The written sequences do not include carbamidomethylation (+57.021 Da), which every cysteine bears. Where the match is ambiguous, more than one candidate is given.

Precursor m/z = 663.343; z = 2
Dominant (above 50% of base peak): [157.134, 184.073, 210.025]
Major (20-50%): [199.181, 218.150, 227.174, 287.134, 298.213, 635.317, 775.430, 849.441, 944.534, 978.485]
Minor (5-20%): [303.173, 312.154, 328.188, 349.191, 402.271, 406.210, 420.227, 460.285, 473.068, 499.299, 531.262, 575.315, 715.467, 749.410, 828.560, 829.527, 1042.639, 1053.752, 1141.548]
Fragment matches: 218.150 -> y2 +KA, 349.191 -> y3 +M, 420.227 -> y4 +A, 635.317 -> y6 +SQ, 849.441 -> y8 +TI, 978.485 -> y9 +E, 1141.548 -> y10 +Y, 531.262 -> y5-NH3, 157.134 -> a2, 287.134 -> internal SQA
Peptide call: ALYETISQAMKA - 0.99
Modifications: none | Chemical formula: C58H96N14O19S | Explained intensity: 35% | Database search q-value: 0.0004 | Specificity: one end was not made by the enzyme | Order not fixed by the main ion series: A1-L2, T5-I6, S7-Q8, K11-A12

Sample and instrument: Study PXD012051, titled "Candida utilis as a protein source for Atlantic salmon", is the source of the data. Biological source: Salmo salar. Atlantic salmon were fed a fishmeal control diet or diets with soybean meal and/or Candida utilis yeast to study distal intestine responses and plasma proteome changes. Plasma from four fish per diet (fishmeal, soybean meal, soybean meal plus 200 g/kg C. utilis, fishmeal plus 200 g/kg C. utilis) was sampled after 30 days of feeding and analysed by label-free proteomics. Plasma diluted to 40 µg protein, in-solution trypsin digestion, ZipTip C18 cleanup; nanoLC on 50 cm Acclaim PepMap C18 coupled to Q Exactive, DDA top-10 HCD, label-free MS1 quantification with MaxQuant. Recorded for this sample: material: blood plasma. The proteins underwent trypsin digestion. Measured on Q Exactive.